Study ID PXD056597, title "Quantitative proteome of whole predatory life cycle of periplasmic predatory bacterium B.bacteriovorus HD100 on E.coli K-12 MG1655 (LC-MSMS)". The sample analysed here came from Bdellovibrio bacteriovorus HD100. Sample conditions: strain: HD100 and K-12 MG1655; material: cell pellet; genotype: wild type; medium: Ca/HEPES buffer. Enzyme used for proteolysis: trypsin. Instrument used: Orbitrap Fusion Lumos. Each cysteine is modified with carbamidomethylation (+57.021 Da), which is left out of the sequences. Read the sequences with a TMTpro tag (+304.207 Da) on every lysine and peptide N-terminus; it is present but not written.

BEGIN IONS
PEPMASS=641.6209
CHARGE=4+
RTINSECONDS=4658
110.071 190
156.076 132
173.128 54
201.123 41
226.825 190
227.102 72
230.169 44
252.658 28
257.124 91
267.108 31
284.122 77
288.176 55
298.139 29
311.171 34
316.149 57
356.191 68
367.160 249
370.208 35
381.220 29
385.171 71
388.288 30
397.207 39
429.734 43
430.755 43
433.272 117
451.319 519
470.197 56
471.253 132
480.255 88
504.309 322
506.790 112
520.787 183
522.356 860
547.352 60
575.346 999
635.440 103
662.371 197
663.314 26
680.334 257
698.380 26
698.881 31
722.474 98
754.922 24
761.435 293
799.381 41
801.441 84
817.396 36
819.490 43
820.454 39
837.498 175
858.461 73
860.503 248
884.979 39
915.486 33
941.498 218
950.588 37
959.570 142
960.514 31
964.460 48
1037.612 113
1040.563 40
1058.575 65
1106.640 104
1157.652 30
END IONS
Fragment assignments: 451.319 = y1; 522.356 = y2; 635.440 = y3; 722.474 = y4; 837.498 = y5; 950.588 = y6; 1037.612 = y7; 433.272 = b1; 504.309 = b2; 575.346 = b3; 801.441 = b5; 858.461 = b6; 1058.575 = b8; 1157.652 = b9; 819.490 = y5-H2O; 941.498 = b7-H2O; 1040.563 = b8-H2O; 547.352 = a3; 173.128 = int(TV-CO); 201.123 = int(TV); 227.102 = int(PE); 257.124 = int(GAQ); 284.122 = int(PEG); 298.139 = int(APE); 316.149 = int(SID); 356.191 = int(VGAQ); 370.208 = int(GAQI); 385.171 = int(PEGT)
Suggested sequence: QAAPEGTVVGAQISIDSLAK (confident, 99%)
Calculated monoisotopic mass: 2562.4514 Da
Explained intensity: 58%
Bond coverage: 14 of 19
From protein: Large ribosomal subunit protein uL3 (rplC, Q6MJ15)
Species: Bdellovibrio bacteriovorus
Observed mass: 2562.454 Da